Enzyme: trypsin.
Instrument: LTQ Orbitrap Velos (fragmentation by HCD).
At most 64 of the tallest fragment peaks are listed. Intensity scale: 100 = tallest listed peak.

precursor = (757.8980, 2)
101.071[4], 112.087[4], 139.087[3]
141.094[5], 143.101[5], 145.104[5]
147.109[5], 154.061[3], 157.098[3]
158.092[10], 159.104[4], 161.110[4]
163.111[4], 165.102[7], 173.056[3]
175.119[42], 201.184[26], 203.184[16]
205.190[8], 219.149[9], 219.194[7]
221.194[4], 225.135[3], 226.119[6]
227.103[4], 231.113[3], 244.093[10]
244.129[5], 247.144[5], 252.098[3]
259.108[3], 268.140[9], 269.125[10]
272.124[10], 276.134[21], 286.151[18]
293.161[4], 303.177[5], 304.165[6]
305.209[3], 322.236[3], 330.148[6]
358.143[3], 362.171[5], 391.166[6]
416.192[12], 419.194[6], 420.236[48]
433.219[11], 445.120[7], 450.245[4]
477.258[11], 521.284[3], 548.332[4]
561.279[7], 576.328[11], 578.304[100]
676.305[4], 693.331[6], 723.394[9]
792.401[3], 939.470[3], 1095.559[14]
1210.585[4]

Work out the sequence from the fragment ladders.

The precursor ion (m/z 757.8980, charge 2+) has a neutral mass of 1513.781 Da.

y ladder from the C-terminus, baseline water + proton = 19.018:
y1 175.119: +156.101 = R
y2 303.177: +128.058 = Q
y3 450.245: +147.068 = F
y4 521.284: +71.039 = A
y5 578.304: +57.020 = G
y6 693.331: +115.027 = D
y7 792.401: +99.070 = V
y8 939.470: +147.069 = F
y? 1095.559: +156.089 = a gap that may be R, or G + V (this step gives no order)
From the final y ion to the whole peptide (MH+): 419.23 = maybe D, after taking off the terminal +304.21

b series | from N-terminus | start H+ (1.007):
b1 420.236: +419.229 = maybe D, after taking off the terminal +304.21
b2 477.258: +57.022 = G
b3 576.328: +99.070 = V
b4 723.394: +147.066 = F

So far the sequence reads (419.229 Da)GVFVDGAFQR, with masses in place of the unread parts.

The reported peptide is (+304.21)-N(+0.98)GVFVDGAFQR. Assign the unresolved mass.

Gap 419.229 -> (+304.21)-N(+0.98) (419.232)
Total: 1513.783 Da calculated, 1513.781 Da from the precursor.

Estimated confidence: secure, 99%
Assignments:
ion	m/z
y(5)+	578.304
b(1)+	420.236
y(1)+	175.119
internal-FQ	276.134
y(2)-NH3+	286.151
y(10)+	1095.559
b(2)+	477.258
b(3)+	576.328
y(3)-NH3+	433.219
internal-VDG	272.124
y(1)-NH3+	158.092
internal-DGA	244.093
internal-VF-CO	219.149
b(4)+	723.394
y(5)-NH3+	561.279
y(6)+	693.331
internal-GVF	304.165
internal-DGAF	391.166
internal-FVDG	419.194
y(2)+	303.177
internal-VF	247.144
internal-FVD	362.171
a(3)+	548.332
y(3)+	450.245
imm(Q)	101.071
imm(R-NH3)	112.087
y(6)-NH3+	676.305
internal-DG	173.056
internal-GV	157.098
y(4)+	521.284
y(8)+	939.470
y(7)+	792.401
cleaved tag	305.209